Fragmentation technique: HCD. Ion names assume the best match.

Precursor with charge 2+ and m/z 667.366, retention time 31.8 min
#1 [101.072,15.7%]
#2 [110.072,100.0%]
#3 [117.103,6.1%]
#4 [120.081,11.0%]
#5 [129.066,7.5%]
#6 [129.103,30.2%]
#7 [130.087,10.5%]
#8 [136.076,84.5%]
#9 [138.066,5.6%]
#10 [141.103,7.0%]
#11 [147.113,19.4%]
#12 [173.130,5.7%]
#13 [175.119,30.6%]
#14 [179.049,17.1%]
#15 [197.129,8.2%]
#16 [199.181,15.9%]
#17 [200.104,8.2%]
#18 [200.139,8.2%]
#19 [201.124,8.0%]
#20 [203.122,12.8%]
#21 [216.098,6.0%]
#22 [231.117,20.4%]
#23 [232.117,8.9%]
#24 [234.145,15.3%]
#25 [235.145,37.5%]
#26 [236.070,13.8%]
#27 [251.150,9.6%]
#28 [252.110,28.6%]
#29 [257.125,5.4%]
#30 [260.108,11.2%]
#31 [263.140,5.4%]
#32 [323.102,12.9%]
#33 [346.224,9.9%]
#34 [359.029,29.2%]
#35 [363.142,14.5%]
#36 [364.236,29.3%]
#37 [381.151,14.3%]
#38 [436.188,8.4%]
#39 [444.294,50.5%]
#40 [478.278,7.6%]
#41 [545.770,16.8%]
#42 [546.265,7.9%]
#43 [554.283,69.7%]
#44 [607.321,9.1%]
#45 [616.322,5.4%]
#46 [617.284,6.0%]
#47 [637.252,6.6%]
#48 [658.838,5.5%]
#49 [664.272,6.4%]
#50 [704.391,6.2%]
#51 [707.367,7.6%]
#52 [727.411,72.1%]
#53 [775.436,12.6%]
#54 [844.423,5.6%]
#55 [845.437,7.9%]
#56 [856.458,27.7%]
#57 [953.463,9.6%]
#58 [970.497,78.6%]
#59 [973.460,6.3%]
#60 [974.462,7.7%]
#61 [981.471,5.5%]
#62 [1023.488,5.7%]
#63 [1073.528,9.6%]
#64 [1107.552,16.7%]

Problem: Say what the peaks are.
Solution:
175.12: y1 +R
444.29: y4 +VGL
727.41: y7 +PAD
856.46: y8 +E
970.50: y9 +N
1107.55: y10 +H
554.28: y10(2+)
364.24: b3 +LIH
478.28: b4 +N
607.32: b5 +E
953.46: y9-17
545.77: y10-17(2+)
346.22: b3-18
199.18: a2
251.15: int IH
252.11: int HN
363.14: int HNE-18
381.15: int HNE
110.07: imm. H

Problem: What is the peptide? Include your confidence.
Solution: LIHNEPADVGLR
Confidence in the match: 99%
Alternative assignments: -

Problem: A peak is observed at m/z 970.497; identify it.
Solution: The peak at m/z 970.497 comes from y9, that is, the last 9 residues (NEPADVGLR), charge 1+.

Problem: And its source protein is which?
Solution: Glucose-6-phosphate exchanger SLC37A4 (SLC37A4, O43826), residues 186 to 197.

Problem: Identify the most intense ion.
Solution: m/z 110.072: imm. H, the immonium ion of histidine.